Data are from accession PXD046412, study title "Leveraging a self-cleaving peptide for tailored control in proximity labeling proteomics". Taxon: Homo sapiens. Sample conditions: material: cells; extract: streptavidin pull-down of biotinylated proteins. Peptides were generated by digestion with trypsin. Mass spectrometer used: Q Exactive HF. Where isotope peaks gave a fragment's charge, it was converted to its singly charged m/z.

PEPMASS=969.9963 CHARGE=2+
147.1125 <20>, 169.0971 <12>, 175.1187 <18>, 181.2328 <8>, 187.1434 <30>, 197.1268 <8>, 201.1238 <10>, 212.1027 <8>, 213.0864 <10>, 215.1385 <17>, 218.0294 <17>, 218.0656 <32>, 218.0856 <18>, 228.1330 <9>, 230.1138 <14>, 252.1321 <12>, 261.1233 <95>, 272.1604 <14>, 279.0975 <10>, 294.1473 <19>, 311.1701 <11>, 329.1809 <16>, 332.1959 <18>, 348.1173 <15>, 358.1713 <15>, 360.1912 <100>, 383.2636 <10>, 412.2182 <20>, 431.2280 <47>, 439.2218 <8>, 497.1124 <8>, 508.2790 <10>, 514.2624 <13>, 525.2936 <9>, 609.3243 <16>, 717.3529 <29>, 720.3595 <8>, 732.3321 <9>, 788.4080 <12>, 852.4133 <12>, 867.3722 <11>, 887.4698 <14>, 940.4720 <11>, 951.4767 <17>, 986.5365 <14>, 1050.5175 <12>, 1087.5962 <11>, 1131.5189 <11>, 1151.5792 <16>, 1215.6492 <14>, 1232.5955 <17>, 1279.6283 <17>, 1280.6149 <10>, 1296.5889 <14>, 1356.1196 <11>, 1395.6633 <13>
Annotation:
* 147.1125 = y1
* 294.1473 = y2
* 508.2790 = y4
* 609.3243 = y5
* 852.4133 = y7
* 951.4767 = y8
* 1151.5792 = y10
* 261.1233 = b2
* 360.1912 = b3
* 431.2280 = b4
* 717.3529 = b7
* 720.3595 = y6-NH3
* 788.4080 = y7-CH4SO
* 1087.5962 = y10-CH4SO
* 1215.6492 = y12-CH4SO
* 514.2624 = b5-H2O
* 332.1959 = a3
* 187.1434 = internal TL-CO
* 197.1268 = internal TL-H2O
* 201.1238 = internal TV
* 212.1027 = internal TQ-H2O
* 215.1385 = internal TL
* 230.1138 = internal TQ
* 272.1604 = internal VAT
* 329.1809 = internal GATV
* 358.1713 = internal ATQG
Assignment: [+42.0106]-AFVATQGATVVDQTTLM[+15.9949]K (99%)
Mods: acetylation on the N-terminus and oxidation on M17 | Chemical formula: C84H139N21O29S | Mass error: +0.6 ppm | Explained intensity: 60% | Cleavages seen: 11 of 17 | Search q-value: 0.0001 | Protein match: Transformation/transcription domain-associated protein (TRRAP, Q9Y4A5) | Measured neutral mass: 1937.978 Da | Residues the ladder does not order: A1-F2, T5-G7, T9-V10, D12-Q13, T15-L16